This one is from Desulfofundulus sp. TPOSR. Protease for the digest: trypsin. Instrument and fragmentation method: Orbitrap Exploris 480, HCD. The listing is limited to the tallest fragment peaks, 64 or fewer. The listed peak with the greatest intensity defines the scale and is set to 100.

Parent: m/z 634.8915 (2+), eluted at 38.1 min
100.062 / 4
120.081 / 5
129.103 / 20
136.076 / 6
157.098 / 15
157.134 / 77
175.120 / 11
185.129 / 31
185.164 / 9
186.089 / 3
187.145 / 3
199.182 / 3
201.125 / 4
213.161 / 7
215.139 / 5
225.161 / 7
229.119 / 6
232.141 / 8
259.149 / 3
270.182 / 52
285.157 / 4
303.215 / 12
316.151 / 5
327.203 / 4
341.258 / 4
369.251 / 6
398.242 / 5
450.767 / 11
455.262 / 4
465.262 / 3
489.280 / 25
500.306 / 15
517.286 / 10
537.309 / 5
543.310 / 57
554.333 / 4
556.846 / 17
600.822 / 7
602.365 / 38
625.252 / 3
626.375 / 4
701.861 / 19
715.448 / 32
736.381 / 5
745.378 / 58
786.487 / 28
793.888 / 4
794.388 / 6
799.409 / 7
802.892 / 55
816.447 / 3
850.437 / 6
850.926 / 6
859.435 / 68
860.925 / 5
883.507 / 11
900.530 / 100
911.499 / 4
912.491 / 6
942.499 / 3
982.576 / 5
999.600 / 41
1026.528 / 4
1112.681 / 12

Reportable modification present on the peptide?
No, none to report.

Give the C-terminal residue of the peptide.
Arginine, written R.

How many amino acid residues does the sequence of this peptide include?
Number of residues: 12.

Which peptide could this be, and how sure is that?
GVLVNAIIGEKR
Match confidence: secure
Alternatives: none close

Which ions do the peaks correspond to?
- 129.103: a2
- 157.098: b2
- 157.134: int. AI-CO
- 175.120: y1
- 185.129: int. AI
- 185.164: int. VL-CO
- 186.089: int. NA
- 213.161: int. VL
- 270.182: b3
- 285.157: int. VNA
- 303.215: y2
- 327.203: int. LVN
- 341.258: a4
- 369.251: b4
- 398.242: int. LVNA
- 450.767: y8 2+
- 489.280: y4
- 500.306: y9 2+
- 537.309: b6-NH3
- 554.333: b6
- 556.846: y10 2+
- 602.365: y5
- 626.375: p-NH3 2+
- 715.448: y6
- 786.487: y7
- 883.507: y8-NH3
- 900.530: y8
- 982.576: y9-NH3
- 999.600: y9
- 1112.681: y10

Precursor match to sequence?
theoretical_mz=634.8879; error=+5.7 ppm.